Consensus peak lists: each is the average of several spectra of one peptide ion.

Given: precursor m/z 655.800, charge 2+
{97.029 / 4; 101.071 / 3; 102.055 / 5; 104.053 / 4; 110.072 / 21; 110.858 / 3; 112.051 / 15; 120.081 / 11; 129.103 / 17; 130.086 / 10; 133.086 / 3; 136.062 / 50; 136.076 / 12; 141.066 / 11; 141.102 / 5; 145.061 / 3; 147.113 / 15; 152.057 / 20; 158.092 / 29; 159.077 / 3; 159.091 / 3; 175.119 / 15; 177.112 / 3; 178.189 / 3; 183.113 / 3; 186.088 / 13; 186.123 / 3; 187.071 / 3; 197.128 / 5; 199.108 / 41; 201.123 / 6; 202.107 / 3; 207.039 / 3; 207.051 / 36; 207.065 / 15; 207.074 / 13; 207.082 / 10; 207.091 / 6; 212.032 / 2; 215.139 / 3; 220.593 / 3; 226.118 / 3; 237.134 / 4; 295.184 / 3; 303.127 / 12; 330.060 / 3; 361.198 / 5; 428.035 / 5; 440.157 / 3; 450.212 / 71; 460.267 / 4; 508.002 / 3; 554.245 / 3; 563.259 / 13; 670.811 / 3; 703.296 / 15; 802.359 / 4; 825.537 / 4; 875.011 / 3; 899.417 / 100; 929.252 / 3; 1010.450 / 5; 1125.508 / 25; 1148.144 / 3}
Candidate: NAPEPVY[Phospho]VWR, 99%
Modifications: phosphorylation on Y7 | Theoretical neutral mass: 1309.5856 Da | Intensity explained: 45% | Backbone bonds with an ion: 7 of 9 | From protein: Uncharacterized protein YeiS (yeiS, P64536) | Species: Escherichia coli
Peak assignments:
- 175.12: y1
- 361.20: y2
- 460.27: y3
- 703.30: y4
- 802.36: y5
- 899.42: y6
- 450.21: y6++
- 1125.51: y8
- 563.26: y8++
- 186.09: b2
- 1010.45: y7-H2O
- 158.09: a2
- 197.13: internal-PV
- 440.16: internal-PVY[Phospho]
- 102.06: immonium E
- 136.08: immonium Y
- 159.09: immonium W

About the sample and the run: The biological material was derived from Escherichia coli. Fragmentation method: HCD.